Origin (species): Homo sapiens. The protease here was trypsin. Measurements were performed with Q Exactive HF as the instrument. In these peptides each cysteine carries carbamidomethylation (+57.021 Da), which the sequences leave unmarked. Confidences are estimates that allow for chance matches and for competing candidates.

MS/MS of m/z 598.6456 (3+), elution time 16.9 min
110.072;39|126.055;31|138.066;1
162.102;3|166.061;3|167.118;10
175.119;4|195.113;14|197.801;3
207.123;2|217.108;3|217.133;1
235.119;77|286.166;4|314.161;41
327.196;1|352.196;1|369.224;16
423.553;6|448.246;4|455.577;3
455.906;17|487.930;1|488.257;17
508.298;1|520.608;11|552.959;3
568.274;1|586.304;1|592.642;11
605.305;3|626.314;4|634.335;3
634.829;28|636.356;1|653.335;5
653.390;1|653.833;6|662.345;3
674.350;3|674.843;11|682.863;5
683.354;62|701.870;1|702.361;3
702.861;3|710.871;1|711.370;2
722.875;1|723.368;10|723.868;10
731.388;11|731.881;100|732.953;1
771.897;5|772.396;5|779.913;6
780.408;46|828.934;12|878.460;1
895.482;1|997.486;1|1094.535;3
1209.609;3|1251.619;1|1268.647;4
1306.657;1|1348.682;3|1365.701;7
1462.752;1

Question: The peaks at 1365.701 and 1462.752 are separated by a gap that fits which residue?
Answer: Peak-to-peak difference 97.051; matches proline (P), residue mass 97.053.

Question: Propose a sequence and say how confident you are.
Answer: HPPPPPFQ[Deamidated]NQQRPPR, near certain, 98%

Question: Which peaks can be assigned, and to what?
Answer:
175.119: y1
369.224: y3
653.390: y5
327.196: y5++
895.482: y7
448.246: y7++
586.304: y9++
1268.647: y10
634.829: y10++
1365.701: y11
683.354: y11++
1462.752: y12
731.881: y12++
488.257: y12+++
780.408: y13++
520.608: y13+++
828.934: y14++
552.959: y14+++
235.119: b2
352.196: y3-NH3
508.298: y4-NH3
636.356: y5-NH3
878.460: y7-NH3
1251.619: y10-NH3
626.314: y10-NH3++
1348.682: y11-NH3
674.843: y11-NH3++
723.368: y12-NH3++
771.897: y13-NH3++
217.108: b2-H2O
314.161: b3-H2O
207.123: a2
592.642: precursor-H2O+++
167.118: internal PP-CO
195.113: internal PP
568.274: internal PPPFQ[Deamidated]
110.072: imm. H
723.868: y12-NH3++ isotope
772.396: y13-NH3++ isotope